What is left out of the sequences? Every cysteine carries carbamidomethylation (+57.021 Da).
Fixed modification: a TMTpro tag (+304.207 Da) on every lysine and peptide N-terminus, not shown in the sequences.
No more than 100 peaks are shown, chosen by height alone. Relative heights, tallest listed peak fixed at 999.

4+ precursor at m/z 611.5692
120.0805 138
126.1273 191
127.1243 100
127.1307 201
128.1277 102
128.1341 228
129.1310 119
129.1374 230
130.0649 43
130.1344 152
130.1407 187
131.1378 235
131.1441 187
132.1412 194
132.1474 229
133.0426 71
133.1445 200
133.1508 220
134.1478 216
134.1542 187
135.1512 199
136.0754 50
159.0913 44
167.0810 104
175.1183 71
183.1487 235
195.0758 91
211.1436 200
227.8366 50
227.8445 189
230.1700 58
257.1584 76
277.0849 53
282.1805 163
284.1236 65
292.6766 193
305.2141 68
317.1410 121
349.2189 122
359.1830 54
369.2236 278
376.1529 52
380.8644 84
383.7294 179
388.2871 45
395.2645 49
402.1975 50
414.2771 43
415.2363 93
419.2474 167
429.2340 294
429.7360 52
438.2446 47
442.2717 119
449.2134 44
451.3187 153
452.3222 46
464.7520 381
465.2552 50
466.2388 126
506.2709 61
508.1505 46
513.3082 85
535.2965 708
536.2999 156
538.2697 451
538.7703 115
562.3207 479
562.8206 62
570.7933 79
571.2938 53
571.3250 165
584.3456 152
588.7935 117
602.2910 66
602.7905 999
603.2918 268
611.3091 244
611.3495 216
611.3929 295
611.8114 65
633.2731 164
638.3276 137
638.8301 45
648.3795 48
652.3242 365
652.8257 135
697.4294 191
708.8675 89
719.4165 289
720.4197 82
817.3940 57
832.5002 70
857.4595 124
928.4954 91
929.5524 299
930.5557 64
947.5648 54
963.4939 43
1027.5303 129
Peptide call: HAALCAM(ox)EVLPLALPS(ph)PPR - almost certain, 99%
Modified residues: oxidation on M7 and phosphorylation on S16
Calculated mass: 2442.2489 Da
Precursor mass error: -0.5 ppm
Matched intensity: 74%
Cleavages seen: 14 of 18
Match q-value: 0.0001
Neutral mass: 2442.248 Da
Order taken from the database: P11-L12, A13-L14, P15-S16
Matched peaks: 602.7905 b8^2+, 535.2965 y5-H3PO4, 538.2697 b7^2+, 464.7520 b6^2+, 652.3242 b9^2+, 929.5524 y9-H3PO4, 429.2340 b5^2+, 719.4165 y7-H3PO4, 369.2236 y3, 603.2918 b8^2+ M+1, 131.1378 reporter, 183.1487 internal LP-CO, 129.1374 reporter, 132.1474 reporter, 128.1341 reporter, 133.1508 reporter, 134.1478 reporter, 127.1307 reporter, 211.1436 internal LP, 133.1445 reporter, 135.1512 reporter, 132.1412 reporter, 292.6766 b3^2+, 697.4294 b4, 126.1273 reporter, 130.1407 reporter, 134.1542 reporter, 131.1441 reporter, 633.2731 y5, 282.1805 internal PLA, 536.2999 y5-H3PO4 M+1, 130.1344 reporter, 584.3456 b3, 652.8257 b9^2+ M+1, 1027.5303 y9, 857.4595 b5, 349.2189 b4^2+, 317.1410 y5^2+, 442.2717 b1, 129.1310 reporter, 538.7703 b7^2+ M+1, 128.1277 reporter, 127.1243 reporter, 928.4954 b6, 708.8675 b10^2+, 513.3082 b2, 720.4197 y7-H3PO4 M+1, 257.1584 b2^2+, 175.1183 y1, 133.0426 immonium C(cam), 832.5002 y8-H3PO4, 305.2141 whole tag, 930.5557 y9-H3PO4 M+1, 817.3940 y7, 277.0849 internal M(ox)E, 429.7360 b5^2+ M+1, 376.1529 internal M(ox)EV, 465.2552 b6^2+ M+1, 395.2645 internal LPLA, 648.3795 y6-H3PO4, 438.2446 y4-H3PO4, 508.1505 internal CAM(ox)E, 414.2771 a1

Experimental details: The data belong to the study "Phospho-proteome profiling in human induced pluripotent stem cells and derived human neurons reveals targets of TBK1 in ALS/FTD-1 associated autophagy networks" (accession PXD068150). The sample is from Homo sapiens. Conditions of this sample: method: TMTpro 18-plex, Orbitrap HCD MS2. The enzyme used for digestion was trypsin. The fragmentation method was HCD.